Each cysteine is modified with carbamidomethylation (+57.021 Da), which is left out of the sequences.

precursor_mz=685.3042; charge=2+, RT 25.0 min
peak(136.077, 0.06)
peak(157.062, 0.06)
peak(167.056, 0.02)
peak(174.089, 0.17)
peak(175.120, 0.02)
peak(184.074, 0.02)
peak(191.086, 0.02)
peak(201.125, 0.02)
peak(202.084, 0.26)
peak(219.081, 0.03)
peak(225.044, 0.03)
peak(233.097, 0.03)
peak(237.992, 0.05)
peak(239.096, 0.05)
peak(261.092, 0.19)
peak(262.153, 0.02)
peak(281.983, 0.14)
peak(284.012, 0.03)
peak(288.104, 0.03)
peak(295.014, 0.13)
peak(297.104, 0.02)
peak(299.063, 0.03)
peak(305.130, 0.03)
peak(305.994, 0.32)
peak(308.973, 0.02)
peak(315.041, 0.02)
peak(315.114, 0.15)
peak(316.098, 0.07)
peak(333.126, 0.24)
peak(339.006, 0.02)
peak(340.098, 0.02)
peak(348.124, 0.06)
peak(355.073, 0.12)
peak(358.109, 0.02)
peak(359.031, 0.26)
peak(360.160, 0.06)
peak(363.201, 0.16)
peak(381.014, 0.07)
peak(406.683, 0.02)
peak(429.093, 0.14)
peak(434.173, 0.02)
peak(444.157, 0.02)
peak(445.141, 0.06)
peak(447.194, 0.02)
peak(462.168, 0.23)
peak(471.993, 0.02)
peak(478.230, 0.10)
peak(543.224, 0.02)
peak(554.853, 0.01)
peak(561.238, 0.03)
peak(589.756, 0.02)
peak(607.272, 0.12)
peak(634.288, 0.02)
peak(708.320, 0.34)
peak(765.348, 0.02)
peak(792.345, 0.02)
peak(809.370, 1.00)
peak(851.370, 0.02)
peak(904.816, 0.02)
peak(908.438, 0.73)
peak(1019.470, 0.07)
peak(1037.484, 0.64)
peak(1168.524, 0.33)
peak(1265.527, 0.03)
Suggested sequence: NSMEVTTEDTSR
How sure: 99%
PTMs: none | Molecular formula: C52H88N16O25S | Source protein: Uncharacterized protein C11orf24 (C11orf24, Q96F05) | Position in protein: 75-86 | Protein's organism: Homo sapiens | Observed mass: 1368.594 Da
Fragment assignments:
- y(1), 175.120
- y(2), 262.153
- y(3), 363.201
- y(4), 478.230
- y(5), 607.272
- y(6), 708.320
- y(7), 809.370
- y(8), 908.438
- y(9), 1037.484
- y(10), 1168.524
- b(2), 202.084
- b(3), 333.126
- b(4), 462.168
- b(5), 561.238
- y(7)-NH3, 792.345
- y(9)-H2O, 1019.470
- b(2)-H2O, 184.074
- b(3)-H2O, 315.114
- b(3)-NH3, 316.098
- b(4)-H2O, 444.157
- b(4)-NH3, 445.141
- b(5)-H2O, 543.224
- a(2), 174.089
- a(3), 305.130
- a(4), 434.173
- internal SM-CO, 191.086
- internal VT, 201.125
- internal SM, 219.081
- internal ME-CO, 233.097
- internal ME, 261.092
- internal SME, 348.124
- internal MEV, 360.160
- internal SMEV, 447.194

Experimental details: Species: Homo sapiens. Fragmentation used: HCD.